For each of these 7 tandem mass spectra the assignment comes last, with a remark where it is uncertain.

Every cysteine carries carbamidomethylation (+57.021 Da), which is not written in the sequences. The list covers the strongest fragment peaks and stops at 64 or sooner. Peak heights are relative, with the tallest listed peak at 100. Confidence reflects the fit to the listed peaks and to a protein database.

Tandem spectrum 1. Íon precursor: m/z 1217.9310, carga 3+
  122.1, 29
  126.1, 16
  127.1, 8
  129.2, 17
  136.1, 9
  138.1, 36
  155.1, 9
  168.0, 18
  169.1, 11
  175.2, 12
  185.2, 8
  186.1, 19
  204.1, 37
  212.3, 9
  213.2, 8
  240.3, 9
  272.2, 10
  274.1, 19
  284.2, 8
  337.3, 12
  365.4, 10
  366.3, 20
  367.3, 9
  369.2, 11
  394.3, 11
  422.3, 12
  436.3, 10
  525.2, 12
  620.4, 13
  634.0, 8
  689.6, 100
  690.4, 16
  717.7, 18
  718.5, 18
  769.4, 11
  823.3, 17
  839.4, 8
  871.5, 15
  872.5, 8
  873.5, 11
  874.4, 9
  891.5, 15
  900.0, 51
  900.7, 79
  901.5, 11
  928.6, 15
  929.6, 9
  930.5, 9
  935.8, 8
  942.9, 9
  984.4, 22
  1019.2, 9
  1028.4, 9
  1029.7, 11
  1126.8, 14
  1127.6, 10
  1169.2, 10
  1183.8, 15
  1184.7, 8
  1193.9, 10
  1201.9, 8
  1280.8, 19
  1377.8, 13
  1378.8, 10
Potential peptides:
1. EKVVS(ph)PPATPDNPADSPAPGPLGPPGPTGPPGPPGPPR (0.85)
2. EKVVSPPAT(ph)PDNPADSPAPGPLGPPGPTGPPGPPGPPR (0.10)
Same sequence; the site is what is uncertain.
Intensity explained: 38% | Species: Homo sapiens | Stretches of unproven order: E1-N12, P13-S16, P19-G23, G26-P27, P30-G32, P33-G35
Fragment annotation (best match):
175.2 y_1
272.2 y_2
369.2 y_3
185.2 y_3++
620.4 y_6
871.5 y_9
928.6 y_10
1029.7 y_11
1183.8 y_13
1280.8 y_14
1377.8 y_15
689.6 y_15++
900.0 y_20++
935.8 y_21++
984.4 y_22++
1169.2 y_26++
240.3 b_2-H2O
891.5 b_9-H3PO4
872.5 y_9 iso1
929.6 y_10 iso1
1184.7 y_13 iso1
1378.8 y_15 iso1

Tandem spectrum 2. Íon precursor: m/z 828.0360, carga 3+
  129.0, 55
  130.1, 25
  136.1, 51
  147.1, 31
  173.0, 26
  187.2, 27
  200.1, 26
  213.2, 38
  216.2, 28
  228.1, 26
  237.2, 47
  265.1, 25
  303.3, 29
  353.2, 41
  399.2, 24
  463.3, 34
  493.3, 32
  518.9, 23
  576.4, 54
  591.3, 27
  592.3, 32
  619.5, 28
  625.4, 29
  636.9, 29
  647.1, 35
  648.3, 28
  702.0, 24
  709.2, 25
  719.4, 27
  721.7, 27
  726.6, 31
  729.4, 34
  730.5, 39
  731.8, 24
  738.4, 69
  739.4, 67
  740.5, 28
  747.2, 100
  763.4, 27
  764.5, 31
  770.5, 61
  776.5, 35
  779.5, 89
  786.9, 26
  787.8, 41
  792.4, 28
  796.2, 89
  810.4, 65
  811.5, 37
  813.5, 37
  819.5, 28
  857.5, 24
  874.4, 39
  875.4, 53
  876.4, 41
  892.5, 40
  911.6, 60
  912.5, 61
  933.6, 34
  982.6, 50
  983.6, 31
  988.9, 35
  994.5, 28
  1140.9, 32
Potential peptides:
1. TYNTNAQVPDS(ph)AGTATAYLCGVK (0.80)
2. TYNTNAQVPDSAGT(ph)ATAYLCGVK (0.15)
Same sequence; the site is what is uncertain.
Species: Homo sapiens
Fragment annotation (best match):
147.1 y_1
303.3 y_3
463.3 y_4
576.4 y_5
810.4 y_7
911.6 y_8
982.6 y_9
265.1 b_2
892.5 b_8
792.4 y_7-H2O
702.0 b_14-H3PO4++
237.2 a_2
747.2 y_15-H3PO4++ or y_14++
136.1 immonium Y
811.5 y_7 iso1
983.6 y_9 iso1

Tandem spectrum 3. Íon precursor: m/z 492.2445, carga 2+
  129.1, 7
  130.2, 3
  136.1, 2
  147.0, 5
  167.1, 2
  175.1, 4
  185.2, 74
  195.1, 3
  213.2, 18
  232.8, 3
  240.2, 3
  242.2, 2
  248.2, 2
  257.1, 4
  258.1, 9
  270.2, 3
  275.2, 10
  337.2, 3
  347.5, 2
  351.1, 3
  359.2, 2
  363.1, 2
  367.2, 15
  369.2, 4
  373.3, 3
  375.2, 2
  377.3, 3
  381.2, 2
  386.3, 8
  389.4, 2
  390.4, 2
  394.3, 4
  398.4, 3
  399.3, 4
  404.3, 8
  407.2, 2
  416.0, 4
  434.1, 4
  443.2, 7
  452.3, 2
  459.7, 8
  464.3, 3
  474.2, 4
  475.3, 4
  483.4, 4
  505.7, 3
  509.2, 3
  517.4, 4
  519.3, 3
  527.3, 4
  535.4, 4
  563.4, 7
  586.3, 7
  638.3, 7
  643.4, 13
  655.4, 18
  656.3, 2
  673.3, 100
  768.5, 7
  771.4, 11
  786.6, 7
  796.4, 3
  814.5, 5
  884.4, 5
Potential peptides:
1. VISS(ph)IEQK (0.40)
2. VLSS(ph)IEQK (0.40)
3. VIS(ph)SIEQK (0.15)
Fragment annotation (best match):
275.2 y_2
404.3 y_3
517.4 y_4
771.4 y_6
884.4 y_7
213.2 b_2
129.1 y_1-H2O
257.1 y_2-H2O
258.1 y_2-NH3
586.3 y_5-H3PO4
673.3 y_6-H3PO4
786.6 y_7-H3PO4
195.1 b_2-H2O
369.2 b_4-H3PO4
185.2 a_2

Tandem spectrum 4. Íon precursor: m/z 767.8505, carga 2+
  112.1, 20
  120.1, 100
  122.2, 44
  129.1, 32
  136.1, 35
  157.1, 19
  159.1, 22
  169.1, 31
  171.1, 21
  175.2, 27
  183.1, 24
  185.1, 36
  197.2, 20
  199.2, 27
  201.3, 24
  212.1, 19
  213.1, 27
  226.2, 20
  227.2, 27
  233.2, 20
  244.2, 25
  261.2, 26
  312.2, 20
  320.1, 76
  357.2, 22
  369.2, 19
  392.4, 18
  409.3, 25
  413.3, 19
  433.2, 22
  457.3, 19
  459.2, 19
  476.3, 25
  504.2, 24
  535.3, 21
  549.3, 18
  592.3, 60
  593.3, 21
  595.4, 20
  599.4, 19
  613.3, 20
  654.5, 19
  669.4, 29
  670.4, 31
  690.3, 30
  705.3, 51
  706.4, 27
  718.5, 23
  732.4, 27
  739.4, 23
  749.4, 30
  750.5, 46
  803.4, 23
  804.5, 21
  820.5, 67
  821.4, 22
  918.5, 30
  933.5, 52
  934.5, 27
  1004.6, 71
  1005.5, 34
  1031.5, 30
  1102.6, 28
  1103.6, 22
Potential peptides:
1. GDFIALDLGGS(ph)SFR (0.90)
2. GDFIALDLGGSS(ph)FR (0.10)
Same sequence; the site is what is uncertain.
Intensity explained: 53% | Species: Homo sapiens | Stretches of unproven order: D2-F3, G9-S11, S12-F13
Fragment annotation (best match):
175.2 y_1
409.3 y_3
690.3 y_6
803.4 y_7
918.5 y_8
1031.5 y_9
1102.6 y_10
739.4 y_13++
320.1 b_3
433.2 b_4
504.2 b_5
732.4 b_7
157.1 y_1-H2O
535.3 y_5-H3PO4
592.3 y_6-H3PO4
705.3 y_7-H3PO4
820.5 y_8-H3PO4
933.5 y_9-H3PO4
1004.6 y_10-H3PO4
599.4 b_6-H2O
476.3 a_5
120.1 immonium F
593.3 y_6-H3PO4 iso1
706.4 y_7-H3PO4 iso1
821.4 y_8-H3PO4 iso1
934.5 y_9-H3PO4 iso1
1005.5 y_10-H3PO4 iso1
1103.6 y_10 iso1

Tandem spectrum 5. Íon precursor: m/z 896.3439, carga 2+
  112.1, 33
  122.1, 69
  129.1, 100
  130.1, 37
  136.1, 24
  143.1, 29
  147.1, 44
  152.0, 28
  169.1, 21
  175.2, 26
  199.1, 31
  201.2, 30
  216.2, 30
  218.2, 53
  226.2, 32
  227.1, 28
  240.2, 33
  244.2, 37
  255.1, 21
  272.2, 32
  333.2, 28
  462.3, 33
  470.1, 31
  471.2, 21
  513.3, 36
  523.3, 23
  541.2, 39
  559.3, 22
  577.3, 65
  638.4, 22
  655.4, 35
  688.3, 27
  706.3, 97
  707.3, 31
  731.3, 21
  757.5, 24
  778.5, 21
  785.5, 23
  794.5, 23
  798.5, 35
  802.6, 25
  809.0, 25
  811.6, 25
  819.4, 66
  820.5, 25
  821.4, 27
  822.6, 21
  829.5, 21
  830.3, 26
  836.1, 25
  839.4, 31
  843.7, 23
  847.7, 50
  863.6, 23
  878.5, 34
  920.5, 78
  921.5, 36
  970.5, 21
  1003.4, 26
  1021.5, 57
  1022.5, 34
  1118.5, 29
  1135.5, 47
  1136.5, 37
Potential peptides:
1. ESSDS(ph)ANTTIEDEDAK (0.65)
2. ES(ph)SDSANTTIEDEDAK (0.20)
3. ESS(ph)DSANTTIEDEDAK (0.15)
Same sequence; the site is what is uncertain.
Species: Homo sapiens
Fragment annotation (best match):
147.1 y_1
218.2 y_2
333.2 y_3
462.3 y_4
577.3 y_5
706.3 y_6
819.4 y_7
920.5 y_8
1021.5 y_9
1135.5 y_10
129.1 y_1-H2O
688.3 y_6-H2O
1003.4 y_9-H2O
1118.5 y_10-NH3
638.4 y_12-H3PO4++
199.1 b_2-H2O
847.7 precursor-H3PO4++
707.3 y_6 iso1
820.5 y_7 iso1
921.5 y_8 iso1
1022.5 y_9 iso1
1136.5 y_10 iso1

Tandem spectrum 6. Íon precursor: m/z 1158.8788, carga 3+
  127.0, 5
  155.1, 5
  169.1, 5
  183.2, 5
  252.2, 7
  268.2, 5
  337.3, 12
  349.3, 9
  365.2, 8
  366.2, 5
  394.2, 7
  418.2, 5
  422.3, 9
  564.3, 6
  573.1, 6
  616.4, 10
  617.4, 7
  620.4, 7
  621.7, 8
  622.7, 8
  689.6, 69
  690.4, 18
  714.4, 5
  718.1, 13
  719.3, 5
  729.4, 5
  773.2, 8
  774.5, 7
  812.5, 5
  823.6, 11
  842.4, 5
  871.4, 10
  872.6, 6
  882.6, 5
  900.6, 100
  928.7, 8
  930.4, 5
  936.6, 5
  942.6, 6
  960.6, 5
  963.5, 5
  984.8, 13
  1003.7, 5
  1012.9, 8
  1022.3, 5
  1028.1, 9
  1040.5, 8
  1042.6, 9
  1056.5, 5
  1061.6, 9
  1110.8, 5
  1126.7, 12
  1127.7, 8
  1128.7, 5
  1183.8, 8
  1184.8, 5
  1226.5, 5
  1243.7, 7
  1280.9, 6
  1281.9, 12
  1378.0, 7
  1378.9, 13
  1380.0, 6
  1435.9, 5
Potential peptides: none found

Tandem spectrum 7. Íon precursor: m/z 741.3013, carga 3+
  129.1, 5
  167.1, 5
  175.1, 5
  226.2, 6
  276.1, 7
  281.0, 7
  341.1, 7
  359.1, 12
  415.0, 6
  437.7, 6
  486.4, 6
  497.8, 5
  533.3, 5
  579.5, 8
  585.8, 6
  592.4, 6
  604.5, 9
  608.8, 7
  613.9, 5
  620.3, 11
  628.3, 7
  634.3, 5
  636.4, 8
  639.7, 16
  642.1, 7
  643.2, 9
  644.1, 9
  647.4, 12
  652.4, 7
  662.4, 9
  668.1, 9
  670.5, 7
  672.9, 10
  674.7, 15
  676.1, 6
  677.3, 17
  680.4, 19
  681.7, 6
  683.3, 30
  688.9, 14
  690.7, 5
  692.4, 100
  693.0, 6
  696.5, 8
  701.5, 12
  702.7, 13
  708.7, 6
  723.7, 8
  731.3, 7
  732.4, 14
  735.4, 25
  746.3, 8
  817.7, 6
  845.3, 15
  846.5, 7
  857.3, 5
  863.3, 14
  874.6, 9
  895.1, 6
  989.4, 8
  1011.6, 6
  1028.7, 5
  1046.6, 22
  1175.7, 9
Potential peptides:
1. EAHS(ph)DENPSEGDGAVNKEEK (0.99)
Intensity explained: 42% | Species: Homo sapiens | Stretches of unproven order: E1-A2, H3-D5, E6-N7, P8-S9, G11-D12, G13-V15, K17-E18, E19-K20
Fragment annotation:
276.1 y_2
533.3 y_4
647.4 y_5
874.6 y_8
1046.6 y_10
1175.7 y_11
680.4 y_13++
1011.6 y_18++
620.3 b_5
863.3 b_7
579.5 y_11-H2O++
731.3 b_6-H2O
674.7 b_12++ or y_18+++
692.4 y_19-H2O+++ or b_19+++
845.3 b_7-H2O or b_16++
735.4 precursor-H2O+++

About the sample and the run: The sample was prepared from Homo sapiens. MS instrument: Orbitrap Fusion Lumos. Low-resolution MS/MS; allow 0.5 m/z on fragment masses.